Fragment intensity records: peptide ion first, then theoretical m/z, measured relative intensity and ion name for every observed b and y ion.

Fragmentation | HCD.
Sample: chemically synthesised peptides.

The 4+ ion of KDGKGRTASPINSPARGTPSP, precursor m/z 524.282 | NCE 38
	116.071:100 (y1)
	203.103:4 (y2)
	244.129:8 (b2)
	333.517:4 (b10³⁺)
	429.246:2 (b4)
	451.246:16 (b9²⁺)
	486.267:3 (b5)
	499.773:10 (b10²⁺)
	556.315:15 (b11²⁺)
	598.990:21 (b18³⁺)
	613.336:11 (b12²⁺)
	614.326:3 (y6)
	642.368:4 (b6)
	656.852:7 (b13²⁺)
	660.352:5 (b20³⁺)
	685.363:4 (y7)
	782.416:7 (y8)
	869.448:7 (y9)
	897.982:5 (b18²⁺)
	901.485:3 (b9)
	925.995:2 (y19²⁺)
	983.509:4 (y20²⁺)

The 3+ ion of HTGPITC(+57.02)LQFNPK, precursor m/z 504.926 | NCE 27
	147.113:4 (y1)
	197.098:6 (b4²⁺)
	239.114:13 (b2)
	244.166:43 (y2)
	253.640:5 (b5²⁺)
	296.135:9 (b3)
	304.164:26 (b6²⁺)
	317.171:5 (y5²⁺)
	358.208:20 (y3)
	373.713:8 (y6²⁺)
	384.179:4 (b7²⁺)
	393.188:17 (b4)
	440.721:3 (b8²⁺)
	453.729:17 (y7²⁺)
	504.253:15 (y8²⁺)
	504.750:9 (b9²⁺)
	505.277:85 (y4)
	506.272:100 (b5)
	578.284:2 (b10²⁺)
	607.320:22 (b6)
	609.321:1 (y10²⁺)
	633.336:90 (y5)
	746.420:72 (y6)
	767.350:39 (b7)
	880.435:8 (b8)
	906.450:35 (y7)
	1007.498:10 (y8)
	1008.493:9 (b9)
	1155.562:1 (b10)

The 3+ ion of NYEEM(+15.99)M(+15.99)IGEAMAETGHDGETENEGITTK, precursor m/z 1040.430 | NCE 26
	278.114:20 (b2)
	349.208:9 (y3)
	407.156:13 (b3)
	519.314:7 (y5)
	794.858:12 (y15²⁺)
	859.379:10 (y16²⁺)
	894.898:16 (y17²⁺)
	960.418:14 (y18²⁺)
	995.937:20 (y19²⁺)
	1088.969:100 (y21²⁺)
	1145.511:28 (y22²⁺)
	1219.028:16 (y23²⁺)
	1292.546:12 (y24²⁺)
	1293.580:10 (y12)
	1357.067:24 (y25²⁺)
	1421.589:20 (y26²⁺)

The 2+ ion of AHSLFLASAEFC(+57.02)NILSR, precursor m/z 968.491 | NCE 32
	175.119:9 (y1)
	209.103:100 (b2)
	262.151:6 (y2)
	296.135:55 (b3)
	375.235:7 (y3)
	409.219:24 (b4)
	488.319:5 (y4)
	556.288:33 (b5)
	602.362:5 (y5)
	669.372:21 (b6)
	740.409:11 (b7)
	762.393:8 (y6)
	827.441:5 (b8)
	909.461:19 (y7)
	932.972:2 (y16²⁺)
	1027.521:3 (b10)
	1038.504:17 (y8)
	1109.541:23 (y9)
	1196.573:52 (y10)
	1267.610:67 (y11)
	1380.694:42 (y12)
	1527.762:32 (y13)
	1640.846:12 (y14)
	1727.879:23 (y15)

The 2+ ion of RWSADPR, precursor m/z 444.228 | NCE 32
	175.119:12 (y1)
	272.172:100 (y2)
	343.188:1 (b2)
	430.220:1 (b3)
	501.257:2 (b4)
	616.284:75 (b5)
	731.347:1 (y6)

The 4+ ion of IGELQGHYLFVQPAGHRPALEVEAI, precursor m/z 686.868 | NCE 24
	132.102:31 (y1)
	171.113:9 (b2)
	203.139:32 (y2)
	300.155:8 (b3)
	332.182:3 (y3)
	506.267:3 (b9²⁺)
	579.801:10 (b10²⁺)
	629.335:8 (b11²⁺)
	680.373:8 (y13²⁺)
	693.364:9 (b12²⁺)
	729.060:3 (b20³⁺)
	735.378:4 (b7)
	735.392:4 (y20³⁺)
	772.075:26 (b21³⁺)
	777.409:2 (b14²⁺)
	805.097:23 (b22³⁺)
	815.773:9 (y22³⁺)
	848.112:100 (b23³⁺)
	858.787:9 (y23³⁺)
	867.470:5 (y16²⁺)
	871.791:53 (b24³⁺)
	877.794:28 (y24³⁺)
	898.442:4 (b8)
	1005.544:4 (y18²⁺)
	1157.608:8 (b21²⁺)
	1158.594:9 (b10)
	1257.663:2 (b11)

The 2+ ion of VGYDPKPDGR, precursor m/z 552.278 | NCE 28
	157.097:6 (b2)
	175.119:3 (y1)
	232.140:54 (y2)
	320.160:7 (b3)
	335.188:42 (y6²⁺)
	392.701:6 (y7²⁺)
	435.187:46 (b4)
	444.220:31 (y4)
	474.233:11 (y8²⁺)
	502.743:35 (y9²⁺)
	572.315:2 (y5)
	660.335:3 (b6)
	669.368:100 (y6)
	784.395:6 (y7)
	872.415:33 (b8)
	947.458:2 (y8)
	1004.480:2 (y9)

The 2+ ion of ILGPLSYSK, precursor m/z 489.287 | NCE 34
	147.113:33 (y1)
	227.175:22 (b2)
	234.145:17 (y2)
	284.197:2 (b3)
	347.692:19 (y6²⁺)
	397.208:19 (y3)
	484.240:38 (y4)
	597.324:9 (y5)
	694.377:14 (y6)
	751.398:100 (y7)
	864.483:32 (y8)

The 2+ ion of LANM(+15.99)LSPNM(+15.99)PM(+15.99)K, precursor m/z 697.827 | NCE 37
	147.113:8 (y1)
	185.128:31 (b2)
	294.148:12 (y2)
	299.171:53 (b3)
	375.170:23 (y6²⁺)
	391.201:100 (y3)
	446.207:20 (b4)
	538.236:10 (y4)
	652.279:7 (y5)
	749.332:69 (y6)
	836.364:52 (y7)
	949.448:22 (y8)
	1096.484:2 (y9)

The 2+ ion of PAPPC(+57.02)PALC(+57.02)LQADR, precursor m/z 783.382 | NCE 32
	169.097:5 (b2)
	175.119:4 (y1)
	266.150:1 (b3)
	290.146:1 (y2)
	361.183:1 (y3)
	363.203:1 (b4)
	473.742:1 (y8²⁺)
	489.242:1 (y4)
	522.269:3 (y9²⁺)
	523.233:1 (b5)
	602.284:5 (y10²⁺)
	650.810:7 (y11²⁺)
	691.323:1 (b7)
	699.337:100 (y12²⁺)
	734.855:1 (y13²⁺)
	762.356:4 (y6)
	875.440:2 (y7)
	946.477:2 (y8)
	1043.530:22 (y9)
	1203.561:5 (y10)
	1300.614:11 (y11)
	1397.666:2 (y12)
	1468.703:1 (y13)

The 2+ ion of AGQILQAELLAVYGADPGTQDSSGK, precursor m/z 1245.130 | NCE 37
	129.066:4 (b2)
	147.113:1 (y1)
	204.134:3 (y2)
	257.124:32 (b3)
	291.166:4 (y3)
	370.208:17 (b4)
	378.198:11 (y4)
	483.293:9 (b5)
	493.225:11 (y5)
	611.351:5 (b6)
	621.284:7 (y6)
	682.388:5 (b7)
	722.332:6 (y7)
	779.353:6 (y8)
	811.431:6 (b8)
	876.406:100 (y9)
	924.515:5 (b9)
	991.433:5 (y10)
	1037.599:2 (b10)
	1062.470:2 (y11)
	1108.636:1 (b11)
	1119.491:6 (y12)
	1282.555:6 (y13)
	1381.623:2 (y14)
	1452.660:2 (y15)
	1565.744:1 (y16)